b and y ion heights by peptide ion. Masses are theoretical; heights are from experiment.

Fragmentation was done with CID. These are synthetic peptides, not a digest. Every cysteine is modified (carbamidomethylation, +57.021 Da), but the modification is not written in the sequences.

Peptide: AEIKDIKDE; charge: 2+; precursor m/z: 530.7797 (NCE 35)
201.087 = 150 b2
263.087 = 150 y2
314.171 = 40 b3
374.198 = 50 y6^2
391.182 = 110 y3
399.740 = 30 b7^2
430.740 = 999 y7^2
442.266 = 40 b4
457.253 = 519 b8^2
495.261 = 50 y8^2
504.266 = 360 y4
557.293 = 330 b5
619.293 = 260 y5
670.377 = 180 b6
747.388 = 250 y6
798.472 = 140 b7
860.472 = 180 y7
913.499 = 20 b8

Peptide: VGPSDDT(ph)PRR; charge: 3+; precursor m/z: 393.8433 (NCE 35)
157.097 = 147 b2
214.640 = 352 y3^2
362.661 = 88 y5^2
420.174 = 59 y6^2
463.690 = 382 y7^2
503.206 = 59 b9^2
512.216 = 999 y8^2
540.727 = 881 y9^2

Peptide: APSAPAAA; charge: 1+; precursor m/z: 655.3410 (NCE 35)
256.129 = 40 b3
327.166 = 90 b4
329.182 = 999 y4
400.219 = 200 y5
424.219 = 80 b5
487.251 = 40 y6
495.256 = 240 b6
566.293 = 809 b7
584.304 = 100 y7

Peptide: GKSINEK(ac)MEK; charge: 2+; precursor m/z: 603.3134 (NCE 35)
186.124 = 120 b2
273.156 = 30 b3
276.155 = 30 y2
386.240 = 50 b4
407.196 = 70 y3
465.739 = 20 b8^2
500.283 = 30 b5
510.755 = 20 y8^2
530.261 = 10 b9^2
574.803 = 50 y9^2
577.301 = 310 y4
629.325 = 130 b6
706.344 = 120 y5
799.431 = 60 b7
820.387 = 420 y6
930.471 = 70 b8
933.471 = 260 y7
1020.503 = 999 y8
1059.514 = 220 b9